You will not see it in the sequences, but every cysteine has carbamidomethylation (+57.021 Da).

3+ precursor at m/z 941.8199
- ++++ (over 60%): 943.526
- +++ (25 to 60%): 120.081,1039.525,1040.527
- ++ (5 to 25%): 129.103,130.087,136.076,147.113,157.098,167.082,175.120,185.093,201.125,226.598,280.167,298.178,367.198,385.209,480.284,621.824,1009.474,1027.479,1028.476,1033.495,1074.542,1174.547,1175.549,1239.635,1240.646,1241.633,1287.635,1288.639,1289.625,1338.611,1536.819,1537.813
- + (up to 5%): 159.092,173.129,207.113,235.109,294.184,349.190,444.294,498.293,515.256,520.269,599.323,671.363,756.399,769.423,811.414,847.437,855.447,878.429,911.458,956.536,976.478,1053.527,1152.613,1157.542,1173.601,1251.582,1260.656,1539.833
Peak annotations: 120.081 is F immonium; 129.103 is y1-H2O+; 130.087 is y1-NH3+; 136.076 is Y immonium; 147.113 is y1+; 207.113 is a2+; 235.109 is b2+; 280.167 is internal IPS-H2O; 294.184 is y2+; 298.178 is internal IPS; 385.209 is internal PSIS; 498.293 is internal PSISL; 520.269 is y10++; 599.323 is y5+; 855.447 is y8+; 1009.474 is b9-H2O+; 1027.479 is b9+; 1039.525 is y10+; 1040.527 is y10+ 13C; 1152.613 is y11+; 1174.547 is b10+; 1175.549 is b10+ 13C; 1239.635 is y12+; 1287.635 is b11+; 1536.819 is y15+
Peptide: YAYKDDALSFIPSISLPSNAASFAFK
How sure: 0.90
Lower-ranked matches: none in contention
Modifications: none
Calculated monoisotopic mass: 2822.4167 Da
Precursor error: +7.5 ppm
Measured neutral mass: 2822.438 Da
Residues whose order the peaks leave open: Y1-A2, Y3-S9, P12-I14, P17-S18, N19-A21, S22-A24

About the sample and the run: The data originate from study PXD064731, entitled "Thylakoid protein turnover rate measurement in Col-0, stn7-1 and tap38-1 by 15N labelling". Derived from Arabidopsis thaliana. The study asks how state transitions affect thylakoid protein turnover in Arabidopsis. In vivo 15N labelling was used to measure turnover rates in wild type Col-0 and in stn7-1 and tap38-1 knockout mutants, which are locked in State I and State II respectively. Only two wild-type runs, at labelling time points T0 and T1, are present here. Protease for the digest: trypsin. Peptides were fragmented with HCD and the spectra were recorded on Orbitrap Exploris 240.